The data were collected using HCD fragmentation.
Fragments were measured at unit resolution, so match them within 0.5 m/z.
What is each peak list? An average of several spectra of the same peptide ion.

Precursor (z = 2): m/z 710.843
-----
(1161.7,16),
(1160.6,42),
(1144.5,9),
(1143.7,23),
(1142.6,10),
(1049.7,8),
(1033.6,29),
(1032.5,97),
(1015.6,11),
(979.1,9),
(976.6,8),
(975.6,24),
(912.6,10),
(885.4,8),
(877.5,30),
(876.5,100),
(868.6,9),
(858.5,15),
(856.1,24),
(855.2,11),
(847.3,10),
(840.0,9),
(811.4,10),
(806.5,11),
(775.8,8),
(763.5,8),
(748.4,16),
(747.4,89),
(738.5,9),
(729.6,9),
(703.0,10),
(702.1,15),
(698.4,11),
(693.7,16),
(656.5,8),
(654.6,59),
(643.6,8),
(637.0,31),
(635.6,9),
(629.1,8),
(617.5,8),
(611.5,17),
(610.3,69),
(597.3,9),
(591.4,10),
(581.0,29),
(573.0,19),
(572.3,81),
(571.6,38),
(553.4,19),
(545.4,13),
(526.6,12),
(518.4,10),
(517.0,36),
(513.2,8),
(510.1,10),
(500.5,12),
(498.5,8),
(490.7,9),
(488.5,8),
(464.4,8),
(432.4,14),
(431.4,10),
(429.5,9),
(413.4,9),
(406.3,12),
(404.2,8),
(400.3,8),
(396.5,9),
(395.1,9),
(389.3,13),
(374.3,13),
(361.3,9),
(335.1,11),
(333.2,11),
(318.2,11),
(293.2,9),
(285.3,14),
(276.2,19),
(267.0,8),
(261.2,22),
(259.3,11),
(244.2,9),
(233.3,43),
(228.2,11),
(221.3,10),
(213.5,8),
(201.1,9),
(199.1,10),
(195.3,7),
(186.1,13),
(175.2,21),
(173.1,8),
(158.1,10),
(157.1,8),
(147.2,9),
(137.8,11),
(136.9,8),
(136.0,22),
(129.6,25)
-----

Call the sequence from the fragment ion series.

The precursor ion at m/z 710.843 carries charge 2+, so its neutral mass is 1419.671 Da.

Series: y; read from: C-terminus; start: water plus a proton (19.018):
y1 175.2: +156.2 = R
y 335.1: +159.9 = perhaps C + G (order unknown)
y 406.3: +71.2 = A
y 553.4: +147.1 = F
y 610.3: +56.9 = G
y 747.4: +137.1 = H
y 876.5: +129.1 = E
y 975.6: +99.1 = V
y 1032.5: +56.9 = G
y 1160.6: +128.1 = K/Q
The last y ion falls 260.1 short of MH+, which corresponds to perhaps E + M, or F + L/I, or L/I + M(+15.99), or P + Y (order unknown)

The b series is read from the N-terminus and starts from a proton (1.007):
b2 261.2: +260.2 = perhaps E + M, or F + L/I, or L/I + M(+15.99), or P + Y (order unknown)
b3 389.3: +128.1 = K/Q
b 545.4: +156.1 = perhaps R, or G + V (order unknown)
b 811.4: +266.0 = perhaps C + Y, or E + H (order unknown)
b 868.6: +57.2 = G
b 1015.6: +147.0 = F
How far from the last b ion to MH+ minus water? 387.1 = a gap that this step does not resolve

These singly charged ions give only part of the sequence: <gap 260.2>(K/Q)GVEHGFA<gap 159.9>R.

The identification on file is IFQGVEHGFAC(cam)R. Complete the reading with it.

Gap 260.2 -> IF (260.152)
Gap 159.9 -> C(cam) (160.031)
Whole peptide: calculated 1419.672 Da, measured 1419.671.

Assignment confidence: 0.99
Peak assignments: 157.1 -> y1-H2O; 158.1 -> y1-NH3; 175.2 -> y1; 233.3 -> a2; 261.2 -> b2; 318.2 -> y2-NH3; 335.1 -> y2; 361.3 -> a3; 374.3 -> y6²⁺; 389.3 -> b3; 406.3 -> y3; 488.5 -> y8²⁺; 517.0 -> y9²⁺; 545.4 -> b5; 553.4 -> y4; 581.0 -> y10²⁺; 610.3 -> y5; 611.5 -> y5 13C; 654.6 -> y11²⁺; 656.5 -> b6-H2O; 702.1 -> precursor-H2O²⁺; 747.4 -> y6; 748.4 -> y6 13C; 811.4 -> b7; 858.5 -> y7-H2O; 868.6 -> b8; 876.5 -> y7; 877.5 -> y7 13C; 975.6 -> y8; 976.6 -> y8 13C; 1015.6 -> b9; 1032.5 -> y9; 1033.6 -> y9 13C; 1160.6 -> y10; 1161.7 -> y10 13C